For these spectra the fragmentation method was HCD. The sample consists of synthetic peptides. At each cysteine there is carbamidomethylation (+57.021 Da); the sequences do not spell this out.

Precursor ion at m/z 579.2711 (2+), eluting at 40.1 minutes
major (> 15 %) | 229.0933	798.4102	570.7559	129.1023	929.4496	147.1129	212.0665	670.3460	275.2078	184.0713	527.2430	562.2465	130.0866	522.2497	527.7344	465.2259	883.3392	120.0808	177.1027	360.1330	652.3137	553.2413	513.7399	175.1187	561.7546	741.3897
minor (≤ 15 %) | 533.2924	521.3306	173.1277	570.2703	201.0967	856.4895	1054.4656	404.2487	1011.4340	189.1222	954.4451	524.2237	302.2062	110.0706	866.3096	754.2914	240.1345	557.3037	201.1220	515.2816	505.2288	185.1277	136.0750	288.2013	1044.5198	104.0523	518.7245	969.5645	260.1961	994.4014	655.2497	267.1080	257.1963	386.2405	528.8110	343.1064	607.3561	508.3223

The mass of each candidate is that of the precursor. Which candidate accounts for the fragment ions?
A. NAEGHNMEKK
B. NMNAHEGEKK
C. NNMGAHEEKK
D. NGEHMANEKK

Answer: C
Matched ions (b and y): 7 for A, 9 for B, 15 for C and 7 for D.

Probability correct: 0.99
Peak annotations: immonium M 104.0523, immonium H 110.0706, y_1-H2O 129.1023, y_1-NH3 130.0866, y_1 147.1129, a_2 201.0967, b_2-NH3 212.0665, b_2 229.0933, y_2-H2O 257.1963, int. HE 267.1080, y_2 275.2078, b_3-NH3 343.1064, b_3 360.1330, y_3-H2O 386.2405, y_3 404.2487, y_8²⁺ 465.2259, y_9-NH3²⁺ 513.7399, y_4-H2O 515.2816, y_9²⁺ 522.2497, y_4 533.2924, prec-H2O²⁺ 570.2703, prec-NH3²⁺ 570.7559, y_5 670.3460, y_6 741.3897, b_7 754.2914, y_7 798.4102, b_8-NH3 866.3096, b_8 883.3392, y_8 929.4496, b_9-NH3 994.4014, b_9 1011.4340